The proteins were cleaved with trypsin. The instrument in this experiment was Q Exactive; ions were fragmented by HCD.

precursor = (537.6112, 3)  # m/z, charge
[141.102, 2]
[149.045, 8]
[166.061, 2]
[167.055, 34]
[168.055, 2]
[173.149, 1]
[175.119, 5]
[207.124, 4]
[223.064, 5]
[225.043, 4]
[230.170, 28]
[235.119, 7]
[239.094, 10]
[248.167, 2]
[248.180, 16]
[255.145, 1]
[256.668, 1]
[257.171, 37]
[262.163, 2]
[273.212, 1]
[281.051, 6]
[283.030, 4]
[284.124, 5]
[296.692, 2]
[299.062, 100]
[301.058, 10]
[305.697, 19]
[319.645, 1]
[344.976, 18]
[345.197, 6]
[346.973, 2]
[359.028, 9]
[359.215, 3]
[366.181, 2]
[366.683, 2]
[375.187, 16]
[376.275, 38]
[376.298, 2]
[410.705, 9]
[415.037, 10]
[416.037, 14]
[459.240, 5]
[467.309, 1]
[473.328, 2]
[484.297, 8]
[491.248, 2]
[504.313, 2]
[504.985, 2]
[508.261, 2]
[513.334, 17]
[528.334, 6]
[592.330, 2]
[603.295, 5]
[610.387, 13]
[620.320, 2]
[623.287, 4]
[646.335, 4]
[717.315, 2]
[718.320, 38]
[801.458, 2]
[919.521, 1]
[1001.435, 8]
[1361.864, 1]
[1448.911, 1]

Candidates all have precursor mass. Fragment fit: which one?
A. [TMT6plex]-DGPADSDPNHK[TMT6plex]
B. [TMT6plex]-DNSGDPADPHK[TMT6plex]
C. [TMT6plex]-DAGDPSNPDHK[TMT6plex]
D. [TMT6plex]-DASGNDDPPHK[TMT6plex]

The answer is [TMT6plex]-DNSGDPADPHK[TMT6plex], option B.

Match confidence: secure, 99%
Fragment matches: {"tag ion": 230.17, "y2^2+": 257.17, "internal DPA": 284.12, "y3^2+": 305.70, "b1": 345.20, "y1": 376.28, "b2": 459.24, "y2": 513.33, "b4": 603.30, "y3": 610.39, "b5": 718.32, "b8": 1001.44}